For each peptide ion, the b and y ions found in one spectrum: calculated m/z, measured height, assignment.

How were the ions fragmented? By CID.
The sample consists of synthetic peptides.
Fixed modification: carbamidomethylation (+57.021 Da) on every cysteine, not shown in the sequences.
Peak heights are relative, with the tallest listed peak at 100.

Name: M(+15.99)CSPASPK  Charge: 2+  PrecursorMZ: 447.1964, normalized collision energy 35
147.113 4 y1
244.166 82 y2
250.147 2 y5++
293.663 1 y6++
308.073 60 b2
331.198 22 y3
395.105 27 b3
492.158 1 b4
499.287 69 y5
563.195 11 b5
586.320 100 y6
650.227 17 b6
746.350 16 y7
747.280 5 b7

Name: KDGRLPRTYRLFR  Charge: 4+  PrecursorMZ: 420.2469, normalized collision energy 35
151.079 1 b3++
153.089 1 b4+++
161.597 1 y2++
175.119 4 y1
190.783 1 b5+++
218.139 1 y3++
229.130 1 b4++
244.129 7 b2
252.150 1 y5+++
275.168 1 b7+++
296.190 1 y4++
301.151 1 b3
322.187 2 y2
334.198 2 b6++
363.205 1 b9+++
370.217 3 y8+++
377.722 4 y5++
428.245 3 y6++
435.271 5 y3
452.933 2 b11+++
457.252 1 b4
459.946 1 y10+++
478.953 100 y11+++
501.956 10 b12+++
506.296 9 y7++
517.295 42 y12+++
544.304 1 b9++
554.822 7 y8++
570.336 1 b5
591.373 1 y4
611.364 1 y9++
622.355 1 b10++
667.389 1 b6
689.415 1 y10++
717.926 1 y11++
752.431 1 b12++
754.436 1 y5
775.439 1 y12++
855.484 1 y6
1011.585 1 y7

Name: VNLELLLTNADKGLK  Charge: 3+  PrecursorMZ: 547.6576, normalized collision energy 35
159.113 1 y3++
214.119 10 b2
223.160 1 y4++
260.197 1 y2
316.192 1 y6++
317.218 1 y3
327.203 4 b3
373.214 2 y7++
423.738 3 y8++
445.313 3 y4
456.245 2 b4
480.280 7 y9++
536.822 18 y10++
560.340 1 y5
569.329 1 b5
593.364 38 y11++
631.377 2 y6
657.885 36 y12++
682.413 2 b6
691.388 17 b13++
714.427 100 y13++
745.420 1 y7
747.930 3 b14++
771.448 36 y14++
795.497 1 b7
846.468 1 y8
896.545 1 b8
959.552 1 y9
1010.588 1 b9
1072.636 1 y10
1196.652 1 b11

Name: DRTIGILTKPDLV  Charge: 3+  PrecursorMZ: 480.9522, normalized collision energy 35
187.095 5 b3++
231.170 2 y2
272.135 1 b2
272.148 1 b5++
286.176 1 y5++
328.690 10 b6++
336.700 9 y6++
346.197 1 y3
373.183 3 b3
385.232 51 b7++
393.242 31 y7++
435.756 25 b8++
443.250 12 y4
449.784 3 y8++
486.267 3 b4
499.803 4 b9++
543.289 12 b5
548.330 1 b10++
571.345 15 y5
585.361 1 y11++
605.843 14 b11++
656.373 56 b6
662.385 100 b12++
672.393 48 y6
769.457 10 b7
785.477 12 y7
870.504 4 b8
898.561 1 y8
955.582 1 y9
998.599 1 b9
1210.679 1 b11

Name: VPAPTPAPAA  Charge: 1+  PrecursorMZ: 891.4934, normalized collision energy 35
258.145 15 y3
268.166 2 b3
329.182 1 y4
365.218 2 b4
426.235 64 y5
466.266 37 b5
527.282 4 y6
563.319 2 b6
624.335 100 y7
634.356 86 b7
695.372 36 y8
731.409 2 b8
792.425 26 y9
802.446 42 b9

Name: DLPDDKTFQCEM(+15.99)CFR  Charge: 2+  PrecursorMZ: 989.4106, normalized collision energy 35
322.187 1 y2
326.171 1 b3
393.187 1 b7++
441.198 1 b4
466.722 1 b8++
482.218 3 y3
523.696 1 y7++
530.751 1 b9++
556.225 1 b5
597.230 1 y8++
629.253 4 y4
647.754 1 y9++
675.288 1 b11++
684.320 2 b6
711.802 19 y10++
758.296 3 y5
769.315 30 y11++
785.368 5 b7
826.829 4 y12++
875.355 86 y13++
902.355 1 b14++
918.327 11 y6
931.897 100 y14++
932.436 100 b8
1046.385 9 y7
1060.495 2 b9
1193.454 13 y8
1220.525 1 b10
1294.501 17 y9
1349.568 3 b11
1422.596 3 y10
1496.603 1 b12
1537.623 1 y11
1652.650 1 y12
1656.634 1 b13
1749.703 1 y13
1803.702 1 b14

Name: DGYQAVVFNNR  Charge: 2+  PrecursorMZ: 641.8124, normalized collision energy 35
289.162 5 y2
325.174 1 y5++
336.119 5 b3
403.205 23 y3
410.227 1 y7++
464.178 12 b4
474.257 4 y8++
535.215 22 b5
550.273 91 y4
555.788 7 y9++
584.299 6 y10++
634.283 43 b6
649.342 100 y5
733.352 55 b7
748.410 53 y6
819.447 41 y7
880.420 18 b8
947.506 10 y8
994.463 5 b9
1108.506 2 b10
1110.569 1 y9
1167.591 1 y10

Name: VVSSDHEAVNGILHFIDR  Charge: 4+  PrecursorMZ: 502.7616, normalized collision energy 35
175.119 6 y1
199.144 100 b2
202.119 1 y3++
267.485 1 y6+++
286.176 3 b3
290.146 2 y2
305.180 1 y7+++
313.151 3 b6++
324.187 1 y8+++
344.182 13 y5++
362.201 6 y9+++
373.208 3 b4
377.672 3 b7++
395.224 3 y10+++
400.724 9 y6++
403.230 6 y3
413.190 4 b8++
418.903 2 y11+++
457.266 4 y7++
461.917 4 y12+++
507.604 6 y13+++
519.746 4 b10++
542.799 31 y9++
545.946 8 y14+++
548.257 3 b11++
550.298 12 y4
573.634 1 b16+++
574.957 50 y15+++
592.333 27 y10++
611.976 2 b17+++
625.294 7 b6
627.851 16 y11++
661.341 38 b13++
687.357 8 y5
692.373 10 y12++
729.870 1 b14++
754.337 1 b7
760.902 2 y13++
800.441 4 y6
803.405 1 b15++
818.416 16 y14++
825.374 3 b8
861.932 1 y15++
905.448 1 y16++
913.525 1 y7
917.460 1 b17++
924.442 1 b9
970.547 1 y8
1084.590 1 y9
1095.506 1 b11

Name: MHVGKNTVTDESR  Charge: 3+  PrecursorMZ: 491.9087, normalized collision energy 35
175.119 1 y1
184.591 1 b3++
196.100 2 y3++
213.102 1 b4++
253.614 1 y4++
262.151 15 y2
269.107 52 b2
277.149 1 b5++
304.138 3 y5++
334.171 2 b6++
353.672 1 y6++
368.175 23 b3
384.695 7 b7++
391.194 11 y3
404.196 2 y7++
425.197 37 b4
434.229 25 b8++
461.217 1 y8++
484.753 4 b9++
506.221 12 y4
525.265 4 y9++
542.266 6 b10++
553.775 32 y10++
603.310 87 y11++
607.268 100 y5
650.304 2 b12++
667.334 3 b6
671.839 25 y12++
706.337 9 y6
768.382 2 b7
807.384 3 y7
867.451 3 b8
921.427 5 y8
968.498 1 b9
1049.522 1 y9
1083.525 1 b10
1106.544 1 y10